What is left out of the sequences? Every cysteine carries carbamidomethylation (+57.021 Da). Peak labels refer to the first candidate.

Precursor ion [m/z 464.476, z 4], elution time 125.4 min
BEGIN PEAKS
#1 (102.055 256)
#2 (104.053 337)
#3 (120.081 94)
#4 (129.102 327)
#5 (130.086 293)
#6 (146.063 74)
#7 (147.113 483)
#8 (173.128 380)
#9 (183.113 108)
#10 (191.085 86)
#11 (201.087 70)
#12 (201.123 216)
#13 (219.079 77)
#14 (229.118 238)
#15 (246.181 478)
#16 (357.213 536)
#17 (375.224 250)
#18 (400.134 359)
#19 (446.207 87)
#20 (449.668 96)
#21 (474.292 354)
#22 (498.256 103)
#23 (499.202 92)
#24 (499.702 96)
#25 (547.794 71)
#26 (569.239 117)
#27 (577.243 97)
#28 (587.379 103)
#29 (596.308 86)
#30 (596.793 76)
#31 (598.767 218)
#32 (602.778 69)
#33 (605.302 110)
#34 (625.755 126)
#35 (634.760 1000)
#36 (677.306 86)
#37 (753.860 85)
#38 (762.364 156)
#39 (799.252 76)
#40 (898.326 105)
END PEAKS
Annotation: immonium E (102.06), immonium M (104.05), y1-H2O (129.10), y1-NH3 (130.09), y1 (147.11), internal SI-CO (173.13), internal SI-H2O (183.11), a2 (191.09), internal AE (201.09), internal SI (201.12), b2 (219.08), internal DL (229.12), y2 (246.18), y3-H2O (357.21), y3 (375.22), b4 (446.21), y4 (474.29), y5 (587.38), y11-NH3²⁺ (596.79), y11²⁺ (605.30), y14-NH3²⁺ (753.86), y14²⁺ (762.36), b7 (799.25), b8 (898.33)
Likeliest peptide: MSINAEDVVVGDLVEVK with a calcium ion in place of two protons (+37.947 Da); the site is not settled, 90%
Observed mass: 1853.875 Da

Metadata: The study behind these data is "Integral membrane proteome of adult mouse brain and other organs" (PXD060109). Organism of origin: Mus musculus. Sample conditions: genotype: wild type; material: intestine; extract: integral membrane fraction (carbonate-extracted); time: adult. The peptides result from digestion with trypsin.